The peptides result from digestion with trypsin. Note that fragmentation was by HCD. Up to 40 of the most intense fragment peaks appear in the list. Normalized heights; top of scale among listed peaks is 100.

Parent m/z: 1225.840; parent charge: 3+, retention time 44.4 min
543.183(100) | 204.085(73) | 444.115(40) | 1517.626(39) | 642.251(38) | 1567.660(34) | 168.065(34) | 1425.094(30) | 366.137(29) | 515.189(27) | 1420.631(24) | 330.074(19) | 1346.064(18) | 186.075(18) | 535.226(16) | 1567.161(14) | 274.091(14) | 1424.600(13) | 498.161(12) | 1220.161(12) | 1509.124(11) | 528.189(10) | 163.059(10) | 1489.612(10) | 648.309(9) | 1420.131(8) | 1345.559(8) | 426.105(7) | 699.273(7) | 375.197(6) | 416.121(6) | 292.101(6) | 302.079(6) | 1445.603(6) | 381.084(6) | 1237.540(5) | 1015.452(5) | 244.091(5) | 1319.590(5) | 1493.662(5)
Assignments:
m/z 375.197: y3
m/z 535.226: y4
m/z 648.309: y5
m/z 1345.559: y22²⁺
m/z 1424.600: y24²⁺
m/z 1517.626: y26²⁺
m/z 1567.161: y27²⁺
m/z 330.074: b3
m/z 444.115: b4
m/z 543.183: b5
m/z 642.251: b6
m/z 699.273: b7
m/z 1509.124: y26-NH3²⁺
m/z 426.105: b4-H2O
m/z 302.079: a3
m/z 416.121: a4
m/z 515.189: a5
m/z 1220.161: precursor-NH3³⁺
m/z 244.091: int EN
m/z 1346.064: y22²⁺ M+1
m/z 1425.094: y24²⁺ M+1
m/z 1567.660: y27²⁺ M+1
Ranking:
1. C[+39.9949]GENVVGEGTGC[+57.0215]TAMDQVFHVDC[+57.0215]FTC[+57.0215]IIC[+57.0215]NNK (tentative)